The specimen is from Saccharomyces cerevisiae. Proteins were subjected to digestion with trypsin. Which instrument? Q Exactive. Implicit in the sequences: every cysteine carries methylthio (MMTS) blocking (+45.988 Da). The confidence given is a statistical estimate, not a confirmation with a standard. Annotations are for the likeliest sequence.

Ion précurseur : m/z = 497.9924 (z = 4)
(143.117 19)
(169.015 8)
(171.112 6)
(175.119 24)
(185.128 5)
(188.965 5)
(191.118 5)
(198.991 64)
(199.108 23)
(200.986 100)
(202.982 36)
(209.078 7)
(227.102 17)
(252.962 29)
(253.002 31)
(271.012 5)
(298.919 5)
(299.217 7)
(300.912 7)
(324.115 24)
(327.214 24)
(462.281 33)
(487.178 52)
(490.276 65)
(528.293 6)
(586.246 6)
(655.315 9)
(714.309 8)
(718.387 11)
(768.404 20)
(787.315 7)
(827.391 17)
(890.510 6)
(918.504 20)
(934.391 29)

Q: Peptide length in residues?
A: 16 amino acid residues.

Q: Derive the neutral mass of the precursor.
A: 1987.940 Da, calculated as (m/z − 1.00728) × 4.

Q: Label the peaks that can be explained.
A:
490.28 → b4
487.18 → y3
462.28 → a4
934.39 → y7
327.21 → b3
324.12 → y2
175.12 → y1
918.50 → b8
718.39 → b6
299.22 → a3
787.32 → y6
586.25 → y4
890.51 → a8

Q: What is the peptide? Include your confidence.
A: RGLYLDSLHFSNVYCR, 99%

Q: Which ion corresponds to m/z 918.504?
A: The ion b8 gives the peak at m/z 918.504; it corresponds to the first 8 residues (RGLYLDSL), charge 1+.

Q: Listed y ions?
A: y1, y2, y3, y4, y6 and y7.

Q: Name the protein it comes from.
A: Protein ECM21 (ECM21, P38167), residues 825 to 840.

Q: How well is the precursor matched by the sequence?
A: Calculated m/z: 497.9922; error: +0.4 ppm.